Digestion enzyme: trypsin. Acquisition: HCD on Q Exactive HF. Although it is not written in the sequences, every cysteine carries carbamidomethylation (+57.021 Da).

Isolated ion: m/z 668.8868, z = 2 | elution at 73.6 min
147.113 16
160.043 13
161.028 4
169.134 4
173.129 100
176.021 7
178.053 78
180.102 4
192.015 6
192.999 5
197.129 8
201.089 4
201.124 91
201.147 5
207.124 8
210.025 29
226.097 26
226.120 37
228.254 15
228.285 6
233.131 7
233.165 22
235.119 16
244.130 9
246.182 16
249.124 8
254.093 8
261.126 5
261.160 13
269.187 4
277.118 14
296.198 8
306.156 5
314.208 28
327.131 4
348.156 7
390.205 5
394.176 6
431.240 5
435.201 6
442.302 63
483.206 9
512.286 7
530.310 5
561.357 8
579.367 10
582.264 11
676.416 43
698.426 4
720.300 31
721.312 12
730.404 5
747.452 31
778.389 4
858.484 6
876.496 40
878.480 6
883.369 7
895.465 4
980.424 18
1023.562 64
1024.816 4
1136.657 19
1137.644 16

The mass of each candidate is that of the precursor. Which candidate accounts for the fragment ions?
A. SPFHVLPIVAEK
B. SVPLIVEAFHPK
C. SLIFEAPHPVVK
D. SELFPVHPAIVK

The answer is C, SLIFEAPHPVVK. b and y ion matches: 1 for A, 1 for B, 13 for C and 2 for D.

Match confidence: confident
Labelled peaks: 147.113 = y(1), 169.134 = int. PV-CO, 173.129 = a(2), 197.129 = int. PV, 201.089 = int. EA, 201.124 = b(2), 207.124 = int. PH-CO, 233.165 = int. IF-CO, 235.119 = int. PH, 246.182 = y(2), 249.124 = int. FE-CO, 261.160 = int. IF, 277.118 = int. FE, 296.198 = b(3)-H2O, 306.156 = int. APH, 314.208 = b(3), 348.156 = int. FEA, 390.205 = int. IFE, 431.240 = int. PHPV, 435.201 = int. EAPH, 442.302 = y(4), 512.286 = y(9)++, 530.310 = int. PHPVV, 579.367 = y(5), 676.416 = y(6), 747.452 = y(7), 858.484 = y(8)-H2O, 876.496 = y(8), 895.465 = b(8), 1023.562 = y(9), 1136.657 = y(10)